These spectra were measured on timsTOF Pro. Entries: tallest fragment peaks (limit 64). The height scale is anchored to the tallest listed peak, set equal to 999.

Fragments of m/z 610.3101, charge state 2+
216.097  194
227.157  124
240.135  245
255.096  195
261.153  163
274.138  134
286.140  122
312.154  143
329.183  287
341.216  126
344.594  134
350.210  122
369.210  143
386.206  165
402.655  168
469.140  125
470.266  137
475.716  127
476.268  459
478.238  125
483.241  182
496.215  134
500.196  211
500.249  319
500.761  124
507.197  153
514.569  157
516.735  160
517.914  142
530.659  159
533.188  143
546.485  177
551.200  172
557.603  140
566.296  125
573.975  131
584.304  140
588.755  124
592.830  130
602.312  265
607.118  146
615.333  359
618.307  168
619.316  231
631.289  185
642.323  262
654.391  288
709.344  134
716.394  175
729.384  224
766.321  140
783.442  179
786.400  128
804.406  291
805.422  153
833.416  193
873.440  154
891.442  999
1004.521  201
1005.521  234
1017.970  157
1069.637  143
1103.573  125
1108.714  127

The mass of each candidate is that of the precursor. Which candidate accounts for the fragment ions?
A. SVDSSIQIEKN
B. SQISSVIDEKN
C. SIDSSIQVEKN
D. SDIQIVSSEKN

Answer: B, SQISSVIDEKN.

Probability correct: 99%
Peaks accounted for: 261.153 [y2 +KN] | 618.307 [y5 +IDE] | 804.406 [y7 +SV] | 891.442 [y8 +S] | 1004.521 [y9 +I] | 216.097 [b2 +SQ] | 329.183 [b3 +I] | 602.312 [b6 +SSV] | 786.400 [y7-H2O] | 312.154 [b3-NH3] | 584.304 [b6-H2O] | 274.138 [internal-SSV] | 1005.521 [y9 M+1]